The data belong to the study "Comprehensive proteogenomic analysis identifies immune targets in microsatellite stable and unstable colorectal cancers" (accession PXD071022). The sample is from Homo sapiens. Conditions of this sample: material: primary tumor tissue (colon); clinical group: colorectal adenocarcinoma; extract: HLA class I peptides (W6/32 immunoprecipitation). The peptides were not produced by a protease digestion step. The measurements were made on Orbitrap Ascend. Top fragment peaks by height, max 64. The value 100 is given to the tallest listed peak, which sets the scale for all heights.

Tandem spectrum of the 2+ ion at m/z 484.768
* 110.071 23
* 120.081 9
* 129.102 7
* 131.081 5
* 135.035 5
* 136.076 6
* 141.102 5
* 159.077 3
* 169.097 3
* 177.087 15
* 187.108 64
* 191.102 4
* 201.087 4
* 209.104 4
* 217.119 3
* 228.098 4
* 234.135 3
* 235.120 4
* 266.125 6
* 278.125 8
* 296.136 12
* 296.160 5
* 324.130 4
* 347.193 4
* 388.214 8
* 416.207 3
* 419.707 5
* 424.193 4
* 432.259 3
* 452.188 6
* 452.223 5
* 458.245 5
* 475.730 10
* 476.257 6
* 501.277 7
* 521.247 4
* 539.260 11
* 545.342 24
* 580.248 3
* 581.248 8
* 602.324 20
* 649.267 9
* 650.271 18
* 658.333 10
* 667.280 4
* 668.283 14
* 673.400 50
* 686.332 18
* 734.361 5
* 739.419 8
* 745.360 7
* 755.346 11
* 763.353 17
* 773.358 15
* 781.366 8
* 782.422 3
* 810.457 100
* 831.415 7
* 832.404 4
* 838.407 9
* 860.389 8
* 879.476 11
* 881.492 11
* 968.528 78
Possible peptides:
* SAHQLRVSA (confidence 99%)
Organism: Homo sapiens
Interpreted peaks:
110.071 imm H
131.081 a2
159.077 b2
177.087 y2
278.125 b3-H2O
296.136 b3
347.193 b6++
388.214 b7-NH3++
424.193 b4
432.259 y4
476.257 p-NH3++
545.342 y5
673.400 y6
810.457 y7
879.476 b8
881.492 y8
968.528 p